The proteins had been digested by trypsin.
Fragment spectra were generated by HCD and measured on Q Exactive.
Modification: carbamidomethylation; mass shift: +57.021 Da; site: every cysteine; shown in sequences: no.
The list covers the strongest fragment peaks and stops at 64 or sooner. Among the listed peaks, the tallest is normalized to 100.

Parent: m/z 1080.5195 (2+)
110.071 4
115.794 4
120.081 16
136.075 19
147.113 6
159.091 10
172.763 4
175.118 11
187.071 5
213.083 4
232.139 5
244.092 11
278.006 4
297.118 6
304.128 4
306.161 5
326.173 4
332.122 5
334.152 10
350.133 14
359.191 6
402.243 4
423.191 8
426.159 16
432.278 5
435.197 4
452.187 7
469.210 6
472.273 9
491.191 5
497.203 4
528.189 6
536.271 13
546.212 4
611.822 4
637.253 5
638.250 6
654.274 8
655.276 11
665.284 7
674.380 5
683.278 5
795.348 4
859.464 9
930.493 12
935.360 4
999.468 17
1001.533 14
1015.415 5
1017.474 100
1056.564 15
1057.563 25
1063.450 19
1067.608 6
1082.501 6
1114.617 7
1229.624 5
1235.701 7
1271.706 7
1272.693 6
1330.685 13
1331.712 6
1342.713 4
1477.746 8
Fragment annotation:
ion	m/z
imm Y	136.075
imm F	120.081
b3	350.133
y10	1001.533
y13	1330.685
y9	930.493
imm W	159.091
y8	859.464
y14	1477.746
y11	1114.617
y1	147.113
b3-18	332.122
y4	432.278
y12	1229.624
y6	674.380
b5	683.278
b2	187.071
WFT internal	435.197
b4	497.203
Proposed peptides:
#1 EGYFWFTDLAANANQATLK (high, 99%)
Mods: none; Calculated mass: 2159.0324 Da; Precursor error: -3.7 ppm; Bond coverage: 13 of 18; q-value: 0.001; Neutral mass: 2159.024 Da